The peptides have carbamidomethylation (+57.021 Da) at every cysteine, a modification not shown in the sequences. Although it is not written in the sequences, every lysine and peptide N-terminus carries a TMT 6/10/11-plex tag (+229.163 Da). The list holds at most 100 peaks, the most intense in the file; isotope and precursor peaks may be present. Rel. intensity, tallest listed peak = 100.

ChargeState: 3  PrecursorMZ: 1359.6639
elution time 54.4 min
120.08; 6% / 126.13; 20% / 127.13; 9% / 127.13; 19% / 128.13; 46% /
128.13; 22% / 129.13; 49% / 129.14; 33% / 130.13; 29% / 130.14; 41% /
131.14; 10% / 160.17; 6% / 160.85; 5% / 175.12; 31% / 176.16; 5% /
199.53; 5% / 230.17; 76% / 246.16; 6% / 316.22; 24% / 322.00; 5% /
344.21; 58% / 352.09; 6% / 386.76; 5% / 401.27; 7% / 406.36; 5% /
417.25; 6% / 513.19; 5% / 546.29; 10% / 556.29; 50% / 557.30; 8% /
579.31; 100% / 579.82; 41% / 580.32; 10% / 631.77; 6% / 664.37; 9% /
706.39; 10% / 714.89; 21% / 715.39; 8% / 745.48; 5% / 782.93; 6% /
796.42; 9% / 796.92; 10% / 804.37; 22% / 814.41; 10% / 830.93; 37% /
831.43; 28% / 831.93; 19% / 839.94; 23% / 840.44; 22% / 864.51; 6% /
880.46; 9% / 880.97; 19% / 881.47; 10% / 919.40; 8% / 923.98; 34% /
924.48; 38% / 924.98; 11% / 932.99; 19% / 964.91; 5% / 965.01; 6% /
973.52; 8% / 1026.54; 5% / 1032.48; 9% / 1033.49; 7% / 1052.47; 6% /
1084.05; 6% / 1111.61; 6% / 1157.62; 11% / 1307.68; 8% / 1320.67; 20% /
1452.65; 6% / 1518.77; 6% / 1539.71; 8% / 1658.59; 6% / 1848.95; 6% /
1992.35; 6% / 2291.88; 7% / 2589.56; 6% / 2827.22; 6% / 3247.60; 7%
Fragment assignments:
579.31  b6++
230.17  intact tag
344.21  b1
556.29  b3
129.13  reporter
128.13  reporter
130.14  reporter
579.82  b6++ iso1
924.48  b13-H2O++ iso1
830.93  b11-H2O++
923.98  b13-H2O++
129.14  reporter
175.12  y1
130.13  reporter
831.43  b11-H2O++ iso1
316.22  a1
839.94  b11++
128.13  reporter
840.44  b11++ iso1
804.37  y6
714.89  b9++
126.13  reporter
127.13  reporter
831.93  b11-H2O++ iso2
880.97  b12-NH3++
932.99  b13++
1157.62  b6
924.98  b13-H2O++ iso2
796.92  b10++ iso1
580.32  b6++ iso2
814.41  internal PDKED
881.47  b12-NH3++ iso1
131.14  reporter
546.29  y4
1032.48  y8
796.42  b10++
664.37  b8++
127.13  reporter
880.46  b12-H2O++
1539.71  y13
557.30  b3 iso1
919.40  y7
715.39  b9++ iso1
973.52  b14-H2O++
1033.49  y8 iso1
120.08  F immonium
417.25  y3
Hits:
1. NPDKEDLGTYSVSVSDTDGVSSSFVLDEEELER | 45%
2. NPDKEDIGTYSVSVSDTDGVSSSFVLDEEELER | 45%
Leucine and isoleucine cannot be told apart here.

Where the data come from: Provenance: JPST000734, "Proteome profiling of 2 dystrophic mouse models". Sample from Mus musculus. Experimental condition: strain: C57BL/6 background; material: tibialis anterior muscle; health: mixed: healthy and Duchenne muscular dystrophy models; multiplexed genotypes: wild type, mdx, mdx52 (3 mice each); fraction: IEF fraction 05. Proteins were cut into peptides with trypsin. Fragmentation by HCD; spectra measured on Q Exactive.